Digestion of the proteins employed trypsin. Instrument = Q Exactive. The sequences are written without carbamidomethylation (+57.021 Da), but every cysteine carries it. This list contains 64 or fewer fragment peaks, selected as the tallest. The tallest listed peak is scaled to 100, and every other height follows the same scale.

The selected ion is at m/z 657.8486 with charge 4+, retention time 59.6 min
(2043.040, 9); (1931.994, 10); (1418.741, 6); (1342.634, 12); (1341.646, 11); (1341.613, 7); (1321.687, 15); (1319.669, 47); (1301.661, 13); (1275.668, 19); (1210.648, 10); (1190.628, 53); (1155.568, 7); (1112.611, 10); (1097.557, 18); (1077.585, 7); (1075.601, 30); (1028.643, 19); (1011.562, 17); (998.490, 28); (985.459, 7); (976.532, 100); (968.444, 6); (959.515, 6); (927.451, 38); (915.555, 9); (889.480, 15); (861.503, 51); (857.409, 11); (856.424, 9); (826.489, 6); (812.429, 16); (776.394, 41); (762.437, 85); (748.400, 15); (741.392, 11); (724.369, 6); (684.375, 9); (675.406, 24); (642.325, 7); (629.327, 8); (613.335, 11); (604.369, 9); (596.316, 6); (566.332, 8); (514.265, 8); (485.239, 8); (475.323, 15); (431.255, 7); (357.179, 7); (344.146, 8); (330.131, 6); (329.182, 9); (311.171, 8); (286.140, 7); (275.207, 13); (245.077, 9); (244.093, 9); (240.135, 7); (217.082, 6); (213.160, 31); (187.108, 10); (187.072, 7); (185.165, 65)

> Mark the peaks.
| m/z | ion |
|---|---|
| 275.21 | y2+ +KK |
| 475.32 | y4+ +SI |
| 604.37 | y5+ +E |
| 675.41 | y6+ +A |
| 762.44 | y7+ +S |
| 861.50 | y8+ +V |
| 431.26 | y8++ |
| 976.53 | y9+ +D |
| 1075.60 | y10+ +V |
| 1190.63 | y11+ +D |
| 1319.67 | y12+ +E |
| 1418.74 | y13+ +V |
| 1931.99 | y18+ |
| 213.16 | b2+ +VL |
| 1210.65 | b12+ |
| 959.52 | y9-NH3+ |
| 1301.66 | y12-H2O+ |
| 2043.04 | y19-NH3+ |
| 185.17 | a2+ |
| 187.07 | int AD |
| 187.11 | int VS |
| 217.08 | int ES |
| 244.09 | int QD |
| 245.08 | int ED |
| 286.14 | int DGI |
| 330.13 | int DVD |
| 344.15 | int VED |
| 357.18 | int LADG |

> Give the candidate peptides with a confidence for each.
1. VLADGIQKAQDAVEDVDVSAESIKK - confident

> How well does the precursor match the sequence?
Theoretical m/z 657.8486; mass error 0.0 ppm.

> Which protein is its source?
Asr2p (ASR2, A0A1D8PTU7), residues 101 to 125.

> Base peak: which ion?
The peak at m/z 976.532 belongs to y9+, i.e. the last 9 residues (DVSAESIKK), charge 1+.

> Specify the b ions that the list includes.
b2 and b12.